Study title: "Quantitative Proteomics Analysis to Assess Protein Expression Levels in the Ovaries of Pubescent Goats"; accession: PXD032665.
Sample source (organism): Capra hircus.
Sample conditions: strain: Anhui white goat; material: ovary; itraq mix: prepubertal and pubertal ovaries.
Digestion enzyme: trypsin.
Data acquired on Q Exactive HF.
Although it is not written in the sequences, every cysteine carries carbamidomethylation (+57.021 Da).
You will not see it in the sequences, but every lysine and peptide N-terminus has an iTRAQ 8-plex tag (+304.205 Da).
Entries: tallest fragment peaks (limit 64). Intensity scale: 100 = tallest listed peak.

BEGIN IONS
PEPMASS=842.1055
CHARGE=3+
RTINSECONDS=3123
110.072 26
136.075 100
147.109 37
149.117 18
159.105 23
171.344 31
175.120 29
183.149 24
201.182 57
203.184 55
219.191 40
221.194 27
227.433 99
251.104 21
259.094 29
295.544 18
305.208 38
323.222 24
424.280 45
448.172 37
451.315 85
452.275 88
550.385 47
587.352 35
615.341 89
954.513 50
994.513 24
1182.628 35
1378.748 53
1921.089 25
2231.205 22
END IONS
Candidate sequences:
- FYPLEIDYGQDEEAVK (90%)
Mods: only the fixed ones | Elemental formula: C102[13C]14H174N24[15N]2O36 | Theoretical neutral mass: 2523.2994 Da | Mass error: -1.9 ppm | Matched intensity: 46% | Bond coverage: 6 of 15 | From protein: Poly [ADP-ribose] polymerase (PARP1, A0A452F3P4) | Location: 640-655 | Species: Capra hircus | Residues the ladder does not order: P3-E5, I6-D7, Y8-A14
Fragment annotation:
136.075 immonium Y
305.208 intact tag
424.280 a1
451.315 y1
452.275 b1
550.385 y2
587.352 a2
615.341 b2
954.513 b5
1182.628 b7